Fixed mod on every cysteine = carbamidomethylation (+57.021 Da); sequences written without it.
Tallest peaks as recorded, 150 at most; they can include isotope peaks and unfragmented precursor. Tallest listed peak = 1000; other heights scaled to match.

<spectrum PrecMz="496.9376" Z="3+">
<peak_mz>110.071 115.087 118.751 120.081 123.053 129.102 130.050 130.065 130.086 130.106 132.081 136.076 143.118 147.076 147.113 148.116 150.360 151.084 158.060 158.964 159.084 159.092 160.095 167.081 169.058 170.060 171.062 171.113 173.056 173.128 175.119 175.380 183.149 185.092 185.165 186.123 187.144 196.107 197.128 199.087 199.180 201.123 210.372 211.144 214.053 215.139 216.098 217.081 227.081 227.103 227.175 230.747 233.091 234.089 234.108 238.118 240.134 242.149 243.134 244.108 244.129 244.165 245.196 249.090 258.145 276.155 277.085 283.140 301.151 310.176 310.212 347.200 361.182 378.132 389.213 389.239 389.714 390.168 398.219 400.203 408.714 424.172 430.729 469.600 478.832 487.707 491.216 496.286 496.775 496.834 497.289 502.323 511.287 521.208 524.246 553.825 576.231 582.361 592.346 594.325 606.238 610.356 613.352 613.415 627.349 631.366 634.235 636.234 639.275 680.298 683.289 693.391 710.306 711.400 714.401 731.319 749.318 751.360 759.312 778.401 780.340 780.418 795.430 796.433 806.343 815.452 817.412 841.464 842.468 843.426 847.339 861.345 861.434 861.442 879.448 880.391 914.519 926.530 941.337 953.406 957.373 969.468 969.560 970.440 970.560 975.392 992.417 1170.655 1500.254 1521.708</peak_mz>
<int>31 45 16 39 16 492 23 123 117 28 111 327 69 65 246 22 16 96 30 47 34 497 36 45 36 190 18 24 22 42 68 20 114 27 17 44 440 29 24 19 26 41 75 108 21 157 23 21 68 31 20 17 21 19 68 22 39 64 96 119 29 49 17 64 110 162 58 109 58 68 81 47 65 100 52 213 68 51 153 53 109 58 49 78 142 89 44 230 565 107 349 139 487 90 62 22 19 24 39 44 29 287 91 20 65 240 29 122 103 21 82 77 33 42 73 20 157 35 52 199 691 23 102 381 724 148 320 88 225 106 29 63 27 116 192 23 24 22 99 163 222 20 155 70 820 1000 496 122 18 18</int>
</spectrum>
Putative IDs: {"DGKPLVTM(+15.99)EIIEK": 0.99}
Formula: C65H113N15O22S
Mass error: +0.3 ppm
Intensity explained: 23%
Bond coverage: 10 of 12
Source protein: DNA-directed RNA polymerase subunit beta (rpoB, A0A060HG39)
Protein positions: 546-558
Organism: Nitrososphaera viennensis
Residues the ladder does not order: D1-G2, P4-L5
Marked peaks:
y1-H2O	129.102
y1-NH3	130.086
y1	147.113
y1 M+1	148.116
b2	173.056
y2-H2O	258.145
y2	276.155
b3-H2O	283.140
b3	301.151
int PLV	310.212
b7-H2O++	347.200
int TM(+15.99)E	378.132
y3	389.239
int M(+15.99)EI	390.168
int TM(+15.99)EI	491.216
y4	502.323
b5	511.287
a6	582.361
b6-H2O	592.346
b6	610.356
y5-H2O	613.352
y5	631.366
b7-H2O	693.391
b7	711.400
y6-CH4SO	714.401
y6	778.401
y7-CH4SO	815.452
y7-H2O	861.442
y7	879.448
y8-CH4SO	914.519
b9-H2O	969.468

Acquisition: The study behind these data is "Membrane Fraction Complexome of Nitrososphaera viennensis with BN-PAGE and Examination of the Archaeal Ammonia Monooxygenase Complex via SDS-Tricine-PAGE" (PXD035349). The analysed material came from Nitrososphaera viennensis EN76. Conditions of this sample: strain: EN76; material: membrane fraction; medium: freshwater medium with ammonium chloride and pyruvate; setting: continuous bioreactor culture; extract: n-dodecyl-beta-D-maltoside solubilised membrane proteins, gel bands. The protease here was trypsin. Spectra were acquired on Q Exactive HF. Fragment peaks have been charge-reduced to 1+ wherever their charge could be determined.